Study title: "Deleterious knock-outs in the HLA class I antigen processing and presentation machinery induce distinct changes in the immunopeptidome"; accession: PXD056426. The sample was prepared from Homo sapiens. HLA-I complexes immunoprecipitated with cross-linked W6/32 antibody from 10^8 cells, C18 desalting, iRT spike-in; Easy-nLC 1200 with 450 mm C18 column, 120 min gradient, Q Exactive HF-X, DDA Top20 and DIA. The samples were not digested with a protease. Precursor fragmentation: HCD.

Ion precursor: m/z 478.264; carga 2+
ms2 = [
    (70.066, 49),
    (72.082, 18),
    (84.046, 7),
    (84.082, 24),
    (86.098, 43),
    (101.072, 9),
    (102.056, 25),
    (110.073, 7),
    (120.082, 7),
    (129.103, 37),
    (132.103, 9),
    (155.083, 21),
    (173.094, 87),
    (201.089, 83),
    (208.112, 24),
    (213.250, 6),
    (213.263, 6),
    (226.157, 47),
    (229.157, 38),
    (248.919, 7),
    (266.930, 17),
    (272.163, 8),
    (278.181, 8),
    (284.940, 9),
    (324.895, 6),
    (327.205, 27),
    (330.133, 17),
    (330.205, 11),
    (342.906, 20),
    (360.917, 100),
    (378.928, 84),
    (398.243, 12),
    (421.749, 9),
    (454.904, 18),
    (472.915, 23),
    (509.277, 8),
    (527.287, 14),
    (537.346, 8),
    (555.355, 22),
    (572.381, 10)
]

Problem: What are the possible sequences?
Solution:
1. AEEAPKTPL (99%)

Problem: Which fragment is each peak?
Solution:
m/z 132.103: y1
m/z 229.157: y2
m/z 330.205: y3
m/z 555.355: y5
m/z 278.181: y5 2+
m/z 201.089: b2
m/z 330.133: b3
m/z 537.346: y5-H2O
m/z 173.094: a2
m/z 327.205: int. PKT
m/z 398.243: int. APKT
m/z 70.066: imm P
m/z 84.046: imm E-H2O
m/z 84.082: imm K-NH3
m/z 86.098: imm L/I
m/z 102.056: imm E

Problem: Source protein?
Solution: Calcium-transporting ATPase type 2C member 1 (ATP2C1, P98194), residues 250 to 258.

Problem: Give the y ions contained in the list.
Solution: y1, y2, y3 and y5.

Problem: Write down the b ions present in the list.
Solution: b2 and b3.

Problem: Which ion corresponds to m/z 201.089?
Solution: m/z 201.089 is identified as b2, representing the first 2 residues (AE), charge 1+.